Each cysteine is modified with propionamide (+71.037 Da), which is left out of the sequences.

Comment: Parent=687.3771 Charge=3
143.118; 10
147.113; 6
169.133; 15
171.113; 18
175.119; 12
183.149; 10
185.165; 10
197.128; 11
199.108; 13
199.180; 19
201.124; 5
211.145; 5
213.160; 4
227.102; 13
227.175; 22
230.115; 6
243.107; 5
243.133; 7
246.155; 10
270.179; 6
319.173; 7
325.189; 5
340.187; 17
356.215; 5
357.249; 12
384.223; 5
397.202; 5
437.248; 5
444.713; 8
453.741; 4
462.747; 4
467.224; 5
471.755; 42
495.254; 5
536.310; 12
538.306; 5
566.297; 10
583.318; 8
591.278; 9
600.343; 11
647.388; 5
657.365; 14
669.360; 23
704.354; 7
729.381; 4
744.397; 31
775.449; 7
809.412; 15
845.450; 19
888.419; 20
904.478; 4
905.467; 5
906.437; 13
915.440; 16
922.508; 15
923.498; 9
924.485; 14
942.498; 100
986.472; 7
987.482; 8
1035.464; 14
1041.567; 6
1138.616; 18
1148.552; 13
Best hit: GIVNGAAPELPVPTSGPLAGSR 99%
Modifications: none
Chemical formula: C90H150N26O29
Monoisotopic mass: 2059.1062 Da
Precursor mass error: +1.6 ppm
Bond coverage: 14 of 21
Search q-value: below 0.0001
Neutral mass: 2059.109 Da
Peak annotations: 175.119 = y1 | 319.173 = y3 | 600.343 = y6 | 657.365 = y7 | 744.397 = y8 | 845.450 = y9 | 942.498 = y10 | 471.755 = y10++ | 1041.567 = y11 | 1138.616 = y12 | 171.113 = b2 | 270.179 = b3 | 384.223 = b4 | 583.318 = b7 | 809.412 = b9 | 922.508 = b10 | 924.485 = y10-H2O | 462.747 = y10-H2O++ | 495.254 = b6-NH3 | 566.297 = b7-NH3 | 904.478 = b10-H2O | 905.467 = b10-NH3 | 143.118 = a2 | 169.133 = PV-CO internal | 183.149 = LP-CO internal | 185.165 = IV-CO internal | 197.128 = PV internal | 199.108 = PT internal | 211.145 = LP internal | 213.160 = IV internal | 227.102 = PE internal | 243.107 = NGA internal | 243.133 = EL internal | 340.187 = PEL internal | 536.310 = PELPV internal

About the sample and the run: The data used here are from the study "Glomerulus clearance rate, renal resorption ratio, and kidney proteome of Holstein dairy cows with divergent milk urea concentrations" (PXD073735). The sample was sourced from Bos taurus. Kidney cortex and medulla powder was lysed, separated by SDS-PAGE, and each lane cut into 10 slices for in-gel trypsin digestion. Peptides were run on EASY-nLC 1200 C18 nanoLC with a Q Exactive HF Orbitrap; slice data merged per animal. The sample: strain: German Holstein; material: kidney cortex and medulla; medium: total mixed ration, 15% crude protein. Digest: trypsin. The instrument used was Q Exactive HF.